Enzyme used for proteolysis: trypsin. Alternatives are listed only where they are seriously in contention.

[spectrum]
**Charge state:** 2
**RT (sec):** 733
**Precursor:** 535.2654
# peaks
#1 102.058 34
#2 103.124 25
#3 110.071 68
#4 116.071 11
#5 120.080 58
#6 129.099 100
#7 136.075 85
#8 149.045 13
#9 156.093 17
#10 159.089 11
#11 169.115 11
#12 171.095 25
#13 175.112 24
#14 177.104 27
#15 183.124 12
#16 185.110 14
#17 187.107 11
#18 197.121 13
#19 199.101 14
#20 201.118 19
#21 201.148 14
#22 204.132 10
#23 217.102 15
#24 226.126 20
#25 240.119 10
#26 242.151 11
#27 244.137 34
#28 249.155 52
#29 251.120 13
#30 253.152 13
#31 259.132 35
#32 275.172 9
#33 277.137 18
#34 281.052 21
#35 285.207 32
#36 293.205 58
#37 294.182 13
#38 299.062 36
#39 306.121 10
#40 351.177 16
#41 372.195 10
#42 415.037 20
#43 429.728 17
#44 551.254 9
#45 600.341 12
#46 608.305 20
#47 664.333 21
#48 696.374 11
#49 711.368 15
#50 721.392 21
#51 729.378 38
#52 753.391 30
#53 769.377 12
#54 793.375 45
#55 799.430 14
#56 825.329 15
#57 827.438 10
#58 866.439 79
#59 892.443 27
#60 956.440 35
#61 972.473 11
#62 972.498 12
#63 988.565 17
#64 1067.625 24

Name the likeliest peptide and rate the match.
  IYELM[Oxidation]EAGK: 99%

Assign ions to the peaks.
imm(Y): 136.075
y2-NH3+: 187.107
y2+: 204.132
y3+: 275.172
y5+: 551.254
y6+: 664.333
y7-CH4SO+: 729.378
y7+: 793.375
y8-CH4SO+: 892.443
y8+: 956.440

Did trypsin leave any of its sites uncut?
Zero missed sites.

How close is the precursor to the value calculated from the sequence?
Against the calculated m/z of 535.2654, the error is +0.1 ppm.

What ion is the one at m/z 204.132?
Assignment for m/z 204.132: y2+, i.e. the last 2 residues (GK), charge 1+.

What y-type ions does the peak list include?
y2, y3, y5, y6, y7 and y8.